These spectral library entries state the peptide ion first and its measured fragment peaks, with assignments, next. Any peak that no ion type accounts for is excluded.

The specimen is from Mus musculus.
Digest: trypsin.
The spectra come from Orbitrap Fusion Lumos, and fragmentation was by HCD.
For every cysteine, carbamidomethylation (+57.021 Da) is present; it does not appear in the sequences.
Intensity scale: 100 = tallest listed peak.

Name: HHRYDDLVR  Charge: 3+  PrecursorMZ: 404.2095
110.072 83 imm. H
112.087 3 imm. R-NH3
136.076 6 imm. Y
158.093 4 y1-NH3
175.120 27 y1
257.160 4 y2-NH3
274.189 7 y2
275.124 7 b2
294.168 3 HR internal
344.147 5 DDL internal
355.164 10 b5(2+)
358.522 6 y8(3+)
358.856 8 y8(3+) M+1
387.273 25 y3
398.537 4 p-NH3(3+)
412.677 18 b6(2+)
468.750 15 y7(2+)
502.301 18 y4
528.767 9 y8-NH3(2+)
537.280 100 y8(2+)
572.261 10 HRYD internal
617.329 7 y5
780.393 13 y6
Match confidence: confident